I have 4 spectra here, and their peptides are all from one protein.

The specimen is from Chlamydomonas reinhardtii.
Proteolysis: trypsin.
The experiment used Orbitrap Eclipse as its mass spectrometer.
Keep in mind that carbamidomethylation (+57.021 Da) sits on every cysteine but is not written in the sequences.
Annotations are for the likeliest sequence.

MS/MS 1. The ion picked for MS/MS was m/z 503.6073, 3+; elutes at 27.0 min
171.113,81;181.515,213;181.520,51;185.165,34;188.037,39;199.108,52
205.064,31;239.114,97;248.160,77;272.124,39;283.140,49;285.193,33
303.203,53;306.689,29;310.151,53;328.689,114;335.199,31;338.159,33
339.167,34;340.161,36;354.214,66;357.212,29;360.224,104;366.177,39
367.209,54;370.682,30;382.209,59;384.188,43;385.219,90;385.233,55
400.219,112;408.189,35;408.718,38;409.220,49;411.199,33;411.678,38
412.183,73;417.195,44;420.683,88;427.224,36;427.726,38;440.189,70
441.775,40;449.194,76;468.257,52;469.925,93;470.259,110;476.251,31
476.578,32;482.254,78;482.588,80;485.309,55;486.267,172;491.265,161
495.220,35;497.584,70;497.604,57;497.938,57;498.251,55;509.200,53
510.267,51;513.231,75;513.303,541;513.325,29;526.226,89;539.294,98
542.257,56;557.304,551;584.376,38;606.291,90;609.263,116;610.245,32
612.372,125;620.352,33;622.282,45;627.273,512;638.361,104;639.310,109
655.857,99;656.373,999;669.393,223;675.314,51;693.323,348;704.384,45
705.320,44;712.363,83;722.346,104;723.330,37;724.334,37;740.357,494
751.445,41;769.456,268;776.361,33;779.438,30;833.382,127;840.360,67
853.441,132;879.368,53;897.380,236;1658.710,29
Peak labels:
248.160,y2 +TK
385.219,y3 +H
486.267,y4 +T
557.304,y5 +A
656.373,y6 +V
328.689,y6²⁺
769.456,y7 +L
385.233,y7²⁺
441.775,y8²⁺ +L
655.857,y13²⁺
704.384,y14²⁺ +P
469.925,y14³⁺
199.108,b2 +TP
384.188,b5 +GGA
513.231,b6 +E
627.273,b7 +N
740.357,b8 +L
853.441,b9 +L
367.209,y3-H2O
468.257,y4-H2O
539.294,y5-H2O
638.361,y6-H2O
751.445,y7-H2O
366.177,b5-H2O
495.220,b6-H2O
609.263,b7-H2O
610.245,b7-NH3
722.346,b8-H2O
723.330,b8-NH3
171.113,a2
712.363,a8
497.604,parent-H2O³⁺
239.114,TH internal
283.140,PGGA internal
310.151,ATH internal
340.161,THT internal
409.220,VATH internal
411.199,ATHT internal
412.183,PGGAE internal
470.259,ENLL internal
526.226,PGGAEN internal
497.938,parent-H2O³⁺ isotope
Likeliest peptide: TPGGAENLLVATHTK
Probability: 0.99

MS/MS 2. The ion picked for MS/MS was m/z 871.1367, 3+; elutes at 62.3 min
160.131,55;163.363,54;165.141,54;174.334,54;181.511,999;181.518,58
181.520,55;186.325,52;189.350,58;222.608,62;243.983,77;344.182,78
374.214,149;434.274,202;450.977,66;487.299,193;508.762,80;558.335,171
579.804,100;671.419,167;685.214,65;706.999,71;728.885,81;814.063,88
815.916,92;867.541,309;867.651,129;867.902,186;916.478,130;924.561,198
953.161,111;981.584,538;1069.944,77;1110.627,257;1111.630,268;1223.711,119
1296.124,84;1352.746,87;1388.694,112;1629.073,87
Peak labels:
374.214,y4
487.299,y5 +L
558.335,y6 +A
671.419,y7 +L
867.541,y9 +PV
434.274,y9²⁺
924.561,y10 +G
981.584,y11 +G
1110.627,y12 +E
1223.711,y13 +L
1352.746,y14 +E
916.478,b8
579.804,b10²⁺ +LE
1388.694,b12 +TE
815.916,b14²⁺ +LE
344.182,LET internal
1111.630,y12 isotope
Likeliest peptide: GYKPEDLLLETELEGGPVLALAAGR
Probability: 0.99

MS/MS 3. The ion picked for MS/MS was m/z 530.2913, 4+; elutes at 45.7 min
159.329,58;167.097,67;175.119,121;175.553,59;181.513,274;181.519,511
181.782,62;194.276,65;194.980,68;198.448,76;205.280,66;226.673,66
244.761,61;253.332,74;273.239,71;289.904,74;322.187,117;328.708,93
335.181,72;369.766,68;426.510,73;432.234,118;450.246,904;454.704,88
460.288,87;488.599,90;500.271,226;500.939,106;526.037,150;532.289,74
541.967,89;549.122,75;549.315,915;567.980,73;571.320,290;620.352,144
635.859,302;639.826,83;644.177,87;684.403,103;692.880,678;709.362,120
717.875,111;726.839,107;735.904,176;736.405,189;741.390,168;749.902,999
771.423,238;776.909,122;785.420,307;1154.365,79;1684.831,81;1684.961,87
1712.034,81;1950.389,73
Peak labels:
175.119,y1 +R
322.187,y2 +F
450.246,y3 +Q
549.315,y4 +V
620.352,y5 +A
717.875,y12²⁺
571.320,b5
684.403,b6 +L
635.859,b11²⁺
692.880,b12²⁺ +N
749.902,b13²⁺ +N
500.271,b13³⁺
785.420,b14²⁺ +A
432.234,y3-H2O
532.289,y4-NH3
709.362,y12-NH3²⁺
741.390,b13-NH3²⁺
776.909,b14-NH3²⁺
526.037,parent-NH3⁴⁺
Likeliest peptide: LRVSDLSTRLENNAVQFR
Probability: 0.99

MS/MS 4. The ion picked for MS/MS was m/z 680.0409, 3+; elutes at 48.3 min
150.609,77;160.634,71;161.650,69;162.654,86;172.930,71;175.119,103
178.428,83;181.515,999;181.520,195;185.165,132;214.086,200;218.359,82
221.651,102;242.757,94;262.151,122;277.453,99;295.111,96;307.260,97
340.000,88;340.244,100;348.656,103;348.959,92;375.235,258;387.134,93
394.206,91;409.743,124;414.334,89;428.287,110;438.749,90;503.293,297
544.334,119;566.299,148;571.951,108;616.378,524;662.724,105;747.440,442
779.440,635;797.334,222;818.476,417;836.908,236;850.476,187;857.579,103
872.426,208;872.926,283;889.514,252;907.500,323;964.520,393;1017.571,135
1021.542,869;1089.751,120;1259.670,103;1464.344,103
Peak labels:
175.119,y1 +R
262.151,y2 +S
375.235,y3 +L
503.293,y4 +Q
616.378,y5 +L
779.440,y6 +Y
850.476,y7 +A
907.500,y8 +G
964.520,y9 +G
1021.542,y10 +G
428.287,b4
747.440,b7 +YGV
818.476,b8 +A
409.743,b8²⁺
889.514,b9 +A
1017.571,b10 +Q
1259.670,b14
566.299,y11-H2O²⁺
Likeliest peptide: KLSVYGVAAQGGGAYLQLSR
Probability: 0.99

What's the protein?
Bardet-Biedl syndrome 9 (CHLRE_04g219700v5, A0A2K3DU50).

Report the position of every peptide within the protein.
GYKPEDLLLETELEGGPVLALAAGR (58-82), KLSVYGVAAQGGGAYLQLSR (98-117), TPGGAENLLVATHTK (339-353), LRVSDLSTRLENNAVQFR (747-764).

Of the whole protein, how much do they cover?
78/1100 residues (7%).